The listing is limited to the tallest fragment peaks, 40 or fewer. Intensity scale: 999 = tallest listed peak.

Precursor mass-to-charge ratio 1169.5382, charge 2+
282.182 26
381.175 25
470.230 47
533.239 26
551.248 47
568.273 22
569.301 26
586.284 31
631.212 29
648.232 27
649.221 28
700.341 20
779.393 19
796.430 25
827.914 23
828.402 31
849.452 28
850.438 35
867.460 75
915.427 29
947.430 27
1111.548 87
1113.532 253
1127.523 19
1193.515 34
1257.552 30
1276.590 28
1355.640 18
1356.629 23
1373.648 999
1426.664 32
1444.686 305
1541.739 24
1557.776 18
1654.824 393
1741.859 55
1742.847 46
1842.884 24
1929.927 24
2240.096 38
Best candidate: QLS[Phospho]STSPLAPYPTSQMVSSDR[Label:13C(6)]
How sure: 75%
Also possible: QLSS[Phospho]TSPLAPYPTSQMVSSDR[Label:13C(6)] (20%)
These differ only in where the modification sits.
From protein: CREB-regulated transcription coactivator 3 (CRTC3, Q6UUV7); Position in protein: 408-428; Measured neutral mass: 2337.062 Da
Annotated peaks for the first candidate:
282.182 26 internal-PLA
381.175 25 ?
470.230 47 y4
533.239 26 ?
551.248 47 ?
568.273 22 ?
569.301 26 y5
586.284 31 b6-98
631.212 29 ?
648.232 27 ?
649.221 28 ?
700.341 20 y6
779.393 19 y14(2+)
796.430 25 b8-98
827.914 23 y15(2+)
828.402 31 y7
849.452 28 ?
850.438 35 ?
867.460 75 b9-98
915.427 29 y8
947.430 27 b9-18
1111.548 87 ?
1113.532 253 y10
1127.523 19 ?
1193.515 34 ?
1257.552 30 ?
1276.590 28 y11
1355.640 18 y12-18
1356.629 23 y12-17
1373.648 999 y12
1426.664 32 y13-18
1444.686 305 y13
1541.739 24 ?
1557.776 18 y14
1654.824 393 y15
1741.859 55 y16
1742.847 46 ?
1842.884 24 y17
1929.927 24 y18
2240.096 38 ?

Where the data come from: Biological source: Homo sapiens. Protease used: trypsin. The experiment used Q Exactive HF-X as its mass spectrometer. These are deconvoluted peaks, so an ion of higher charge, the precursor included, can appear at its 1+ m/z.